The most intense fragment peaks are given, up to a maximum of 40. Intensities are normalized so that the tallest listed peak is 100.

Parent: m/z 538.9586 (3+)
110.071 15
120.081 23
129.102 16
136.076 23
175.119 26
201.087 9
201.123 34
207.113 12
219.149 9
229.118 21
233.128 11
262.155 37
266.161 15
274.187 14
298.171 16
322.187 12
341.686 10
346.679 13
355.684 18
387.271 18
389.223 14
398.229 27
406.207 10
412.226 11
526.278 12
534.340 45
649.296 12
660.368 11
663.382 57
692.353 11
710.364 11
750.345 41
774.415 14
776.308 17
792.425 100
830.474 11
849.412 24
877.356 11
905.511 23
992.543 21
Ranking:
1. HKPYPSIEEFLVR (99%)
Modified residues: none
Elemental formula: C76H115N19O20
Mass error: -1.6 ppm
Intensity explained: 60%
Backbone bonds with an ion: 10 of 12
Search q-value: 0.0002
From protein: Heparan sulfate glucosamine 3-O-sulfotransferase 1 (HS3ST1, O14792)
Neutral mass: 1613.854 Da
Stretches of unproven order: H1-K2, P3-Y4
Fragment ions: 110.071 H immonium, 120.081 F immonium, 136.076 Y immonium, 175.119 y1, 201.123 internal SI, 266.161 b2, 274.187 y2, 346.679 b6-H2O^2, 355.684 b6^2, 387.271 y3, 412.226 b7^2, 526.278 b4, 534.340 y4, 663.382 y5, 692.353 b6-H2O, 710.364 b6, 774.415 y6-H2O, 792.425 y6, 905.511 y7, 992.543 y8

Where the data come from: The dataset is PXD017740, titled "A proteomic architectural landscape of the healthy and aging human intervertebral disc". Sample origin: Homo sapiens. Sample conditions: material: intervertebral disc; extract: 4M guanidine hydrochloride extract, tryptic peptides; fraction: high pH reversed-phase fraction 2. Cleaved with trypsin. Instrument: Orbitrap Fusion Lumos, HCD.